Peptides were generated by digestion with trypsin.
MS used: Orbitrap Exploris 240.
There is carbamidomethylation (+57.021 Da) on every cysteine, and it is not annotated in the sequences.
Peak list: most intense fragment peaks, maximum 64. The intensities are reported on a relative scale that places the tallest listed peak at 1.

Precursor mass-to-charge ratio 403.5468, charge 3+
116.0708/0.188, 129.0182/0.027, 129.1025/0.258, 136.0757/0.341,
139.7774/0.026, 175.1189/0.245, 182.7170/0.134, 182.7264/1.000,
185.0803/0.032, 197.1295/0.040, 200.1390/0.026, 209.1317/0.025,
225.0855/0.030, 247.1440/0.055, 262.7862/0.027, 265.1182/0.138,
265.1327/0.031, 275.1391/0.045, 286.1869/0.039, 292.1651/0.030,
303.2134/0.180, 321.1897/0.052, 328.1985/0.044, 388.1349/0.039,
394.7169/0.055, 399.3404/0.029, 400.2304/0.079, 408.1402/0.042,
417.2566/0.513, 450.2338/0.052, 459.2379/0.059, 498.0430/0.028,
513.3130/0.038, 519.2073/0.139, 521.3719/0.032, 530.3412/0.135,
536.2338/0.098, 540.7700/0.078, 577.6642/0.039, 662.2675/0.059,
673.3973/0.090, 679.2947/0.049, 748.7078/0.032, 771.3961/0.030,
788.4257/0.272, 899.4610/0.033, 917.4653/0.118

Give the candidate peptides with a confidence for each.
KYEDE(me)INKR
Match probability: 90%

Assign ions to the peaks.
mz,ion
175.1189,y1
303.2134,y2
417.2566,y3
209.1317,y3^2
530.3412,y4
673.3973,y5
788.4257,y6
394.7169,y6^2
917.4653,y7
459.2379,y7^2
540.7700,y8^2
292.1651,b2
536.2338,b4
679.2947,b5
286.1869,y2-17
400.2304,y3-17
513.3130,y4-17
328.1985,y5-18^2
771.3961,y6-17
899.4610,y7-18
450.2338,y7-18^2
275.1391,b2-17
519.2073,b4-17
662.2675,b5-17
388.1349,int(EDE(me))
408.1402,int(YED)
136.0757,Y immonium

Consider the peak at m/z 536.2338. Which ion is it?
At m/z 536.2338: b4, corresponding to the first 4 residues (KYED), charge 1+.